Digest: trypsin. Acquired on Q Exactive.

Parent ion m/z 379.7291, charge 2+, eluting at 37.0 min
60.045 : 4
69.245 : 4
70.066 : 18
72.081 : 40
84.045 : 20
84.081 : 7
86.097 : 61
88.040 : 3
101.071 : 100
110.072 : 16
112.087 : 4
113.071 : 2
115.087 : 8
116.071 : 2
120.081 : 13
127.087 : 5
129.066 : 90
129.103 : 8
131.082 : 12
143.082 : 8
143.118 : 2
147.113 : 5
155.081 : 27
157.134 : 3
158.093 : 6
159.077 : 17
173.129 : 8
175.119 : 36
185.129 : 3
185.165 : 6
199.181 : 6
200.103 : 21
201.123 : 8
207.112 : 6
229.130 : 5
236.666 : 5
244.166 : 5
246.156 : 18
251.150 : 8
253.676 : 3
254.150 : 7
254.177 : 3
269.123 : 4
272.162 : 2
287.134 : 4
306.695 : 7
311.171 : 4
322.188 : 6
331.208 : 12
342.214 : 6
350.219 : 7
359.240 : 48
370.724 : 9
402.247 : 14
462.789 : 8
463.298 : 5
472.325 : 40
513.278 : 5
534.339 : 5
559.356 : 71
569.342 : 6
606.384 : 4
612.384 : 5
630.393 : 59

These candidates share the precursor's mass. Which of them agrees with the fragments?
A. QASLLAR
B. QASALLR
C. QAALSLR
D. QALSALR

Answer: A (QASLLAR). Match counts for b and y ions: 9 for A, 7 for B, 4 for C and 5 for D.

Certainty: 99%
Ion assignments: 175.119 -> y1, 246.156 -> y2, 359.240 -> y3, 472.325 -> y4, 236.666 -> y4^2, 559.356 -> y5, 630.393 -> y6, 200.103 -> b2, 287.134 -> b3, 158.093 -> y1-NH3, 229.130 -> y2-NH3, 342.214 -> y3-NH3, 612.384 -> y6-H2O, 306.695 -> y6-H2O^2, 269.123 -> b3-H2O, 101.071 -> a1, 370.724 -> parent-H2O^2, 131.082 -> AS-CO internal, 157.134 -> LA-CO internal, 159.077 -> AS internal, 173.129 -> SL-CO internal, 185.129 -> LA internal, 201.123 -> SL internal, 254.150 -> ASL-H2O internal, 272.162 -> ASL internal, 60.045 -> imm S, 84.045 -> imm Q-NH3, 86.097 -> imm L/I, 112.087 -> imm R-NH3